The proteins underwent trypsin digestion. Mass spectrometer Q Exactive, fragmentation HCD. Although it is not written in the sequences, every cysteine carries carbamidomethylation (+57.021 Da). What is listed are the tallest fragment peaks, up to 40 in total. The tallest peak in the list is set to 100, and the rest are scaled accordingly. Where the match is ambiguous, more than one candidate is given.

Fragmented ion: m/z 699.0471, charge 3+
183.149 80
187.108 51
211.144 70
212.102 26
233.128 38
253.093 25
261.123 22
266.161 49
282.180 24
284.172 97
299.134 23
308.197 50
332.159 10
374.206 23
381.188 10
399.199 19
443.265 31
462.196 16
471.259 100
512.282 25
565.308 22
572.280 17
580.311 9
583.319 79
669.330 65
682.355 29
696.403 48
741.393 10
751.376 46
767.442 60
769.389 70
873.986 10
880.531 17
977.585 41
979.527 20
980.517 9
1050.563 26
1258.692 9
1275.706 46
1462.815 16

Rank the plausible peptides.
{"SVYPPIYPNSPLAIALDHK": 0.99}

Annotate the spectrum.
y2: 284.172
y3: 399.199
y4: 512.282
y5: 583.319
y6: 696.403
y7: 767.442
y8: 880.531
y9: 977.585
y12: 1275.706
b2: 187.108
y2-H2O: 266.161
y3-H2O: 381.188
y5-H2O: 565.308
b3-H2O: 332.159
int PLA: 282.180
int PNS: 299.134
int PPI: 308.197
int PIY: 374.206
int YPNS: 462.196
int YPPI: 471.259
int PNSPLA: 580.311
int PPIYPN: 682.355

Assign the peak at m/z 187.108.
The signal at m/z 187.108 is annotated b2: the first 2 residues (SV), charge 1+.